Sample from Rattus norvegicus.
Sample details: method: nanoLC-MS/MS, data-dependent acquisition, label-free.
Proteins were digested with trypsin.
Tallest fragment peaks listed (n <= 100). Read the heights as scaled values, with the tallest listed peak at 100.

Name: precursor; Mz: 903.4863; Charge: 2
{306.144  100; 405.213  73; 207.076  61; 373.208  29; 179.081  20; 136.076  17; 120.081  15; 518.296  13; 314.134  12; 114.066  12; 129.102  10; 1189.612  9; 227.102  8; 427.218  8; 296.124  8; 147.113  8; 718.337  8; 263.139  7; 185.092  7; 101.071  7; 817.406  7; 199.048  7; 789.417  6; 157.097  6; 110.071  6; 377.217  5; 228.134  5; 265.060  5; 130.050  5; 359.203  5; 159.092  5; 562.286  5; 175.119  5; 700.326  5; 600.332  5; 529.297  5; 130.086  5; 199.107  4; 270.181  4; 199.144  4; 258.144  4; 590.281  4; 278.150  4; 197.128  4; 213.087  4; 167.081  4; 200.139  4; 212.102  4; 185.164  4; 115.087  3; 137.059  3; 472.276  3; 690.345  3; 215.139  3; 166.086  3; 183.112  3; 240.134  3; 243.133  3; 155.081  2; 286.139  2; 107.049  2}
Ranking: {"(+43.01)-YVVLVPSELYAGVPEK": "highly likely, 90%"}
Mods: carbamylation on the N-terminus
Chemical formula: C85H132N18O25
Calculated monoisotopic mass: 1804.9611 Da
Precursor mass error: -1.7 ppm
Share of listed intensity explained: 75%
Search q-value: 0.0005
Matched peaks:
ion	m/z
y1	147.113
y3	373.208
y4	472.276
y5	529.297
y6	600.332
y11	1189.612
b1	207.076
b2	306.144
b3	405.213
b4	518.296
y1-H2O	129.102
y1-NH3	130.086
y2-H2O	258.144
a1	179.081
a2	278.150
a3	377.217
int(GV)	157.097
int(PS-H2O)	167.081
int(PS)	185.092
int(VP)	197.128
int(PE-CO)	199.107
int(VV)	199.144
int(EL-CO)	215.139
int(PE)	227.102
int(AGV)	228.134
int(EL)	243.133
int(PSE-H2O)	296.124
int(PSE)	314.134
int(PSEL)	427.218
int(PSELY)	590.281
immonium Y	136.076